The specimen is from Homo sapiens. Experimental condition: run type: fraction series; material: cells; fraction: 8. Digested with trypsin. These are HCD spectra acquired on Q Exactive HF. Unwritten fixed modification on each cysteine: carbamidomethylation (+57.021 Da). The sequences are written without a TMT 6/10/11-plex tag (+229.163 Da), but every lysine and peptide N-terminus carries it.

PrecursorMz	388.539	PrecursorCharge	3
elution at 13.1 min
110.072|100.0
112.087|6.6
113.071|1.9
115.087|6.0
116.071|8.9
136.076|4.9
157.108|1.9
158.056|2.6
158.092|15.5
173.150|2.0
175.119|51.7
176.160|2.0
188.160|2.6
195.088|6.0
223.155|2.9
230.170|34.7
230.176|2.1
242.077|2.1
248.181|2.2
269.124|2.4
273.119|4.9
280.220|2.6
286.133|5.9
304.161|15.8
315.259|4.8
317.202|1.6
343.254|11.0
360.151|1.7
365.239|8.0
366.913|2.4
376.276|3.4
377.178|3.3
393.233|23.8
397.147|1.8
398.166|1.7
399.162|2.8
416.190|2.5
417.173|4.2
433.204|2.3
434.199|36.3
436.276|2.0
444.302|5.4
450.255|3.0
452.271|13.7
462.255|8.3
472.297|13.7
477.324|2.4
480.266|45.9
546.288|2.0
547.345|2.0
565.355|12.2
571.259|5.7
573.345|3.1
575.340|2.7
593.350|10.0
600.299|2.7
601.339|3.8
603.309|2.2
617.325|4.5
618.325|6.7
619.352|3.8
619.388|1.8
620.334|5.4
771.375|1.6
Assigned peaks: 110.072 -> Imm-H, 112.087 -> Imm-R-NH3, 136.076 -> Imm-Y, 157.108 -> y1-H2O, 158.092 -> y1-NH3, 175.119 -> y1, 195.088 -> internal HG, 230.170 -> whole tag, 273.119 -> y2-NH3, 286.133 -> y5++, 360.151 -> y3-NH3, 365.239 -> a1, 377.178 -> y3, 393.233 -> b1, 397.147 -> internal HGSD, 416.190 -> y4-H2O, 417.173 -> y4-NH3, 434.199 -> y4, 452.271 -> a2, 462.255 -> b2-H2O, 480.266 -> b2, 565.355 -> a3, 571.259 -> y5, 575.340 -> b3-H2O, 593.350 -> b3, 771.375 -> y7
Suggested sequence: YSLHGSDR - very high, 99%
Modified residues: only the fixed ones
Elemental formula: C47[13C]4H79N14[15N]O16
Monoisotopic mass: 1162.5934 Da
Backbone bonds with an ion: 6 of 7